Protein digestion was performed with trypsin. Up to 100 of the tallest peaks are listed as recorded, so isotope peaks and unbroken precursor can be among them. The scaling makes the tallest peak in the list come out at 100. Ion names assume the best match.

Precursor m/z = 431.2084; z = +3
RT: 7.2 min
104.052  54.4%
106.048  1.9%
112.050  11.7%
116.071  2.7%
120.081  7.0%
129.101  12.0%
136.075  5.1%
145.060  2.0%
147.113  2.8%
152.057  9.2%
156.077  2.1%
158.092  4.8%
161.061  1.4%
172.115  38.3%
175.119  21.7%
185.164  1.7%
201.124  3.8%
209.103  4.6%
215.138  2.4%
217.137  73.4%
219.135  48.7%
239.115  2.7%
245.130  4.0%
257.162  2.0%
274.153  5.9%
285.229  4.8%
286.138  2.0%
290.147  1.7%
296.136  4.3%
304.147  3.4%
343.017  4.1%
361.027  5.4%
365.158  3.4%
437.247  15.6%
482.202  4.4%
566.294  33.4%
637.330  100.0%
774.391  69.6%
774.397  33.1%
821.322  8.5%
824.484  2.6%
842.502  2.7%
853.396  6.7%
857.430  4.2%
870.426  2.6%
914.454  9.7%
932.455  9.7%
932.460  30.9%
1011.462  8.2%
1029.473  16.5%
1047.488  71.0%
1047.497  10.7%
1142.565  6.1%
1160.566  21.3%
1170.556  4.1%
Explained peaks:
  104.052 immonium M
  136.075 immonium Y
  158.092 y1-NH3
  175.119 y1
  209.103 internal HA
  217.137 a2
  239.115 internal TH
  245.130 b2
  257.162 y2-NH3
  286.138 internal IDG
  296.136 internal GTH
  437.247 y3
  566.294 y4
  637.330 y5
  774.391 y6
  857.430 y7-H2O
  914.454 y8-H2O
  932.460 y8
  1029.473 y9-H2O
  1047.488 y9
  1142.565 y10-H2O
  1160.566 y10
Plausible peptides:
1) MIDGTHAEYVR - 0.99
Elemental formula: C55H86N16O18S | Theoretical neutral mass: 1290.6027 Da | Precursor error: +0.5 ppm | Matched intensity: 67% | Bonds covered: 8 of 10 | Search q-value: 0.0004 | Cleavage: one end was not made by the enzyme | Stretches of unproven order: G4-T5, Y9-V10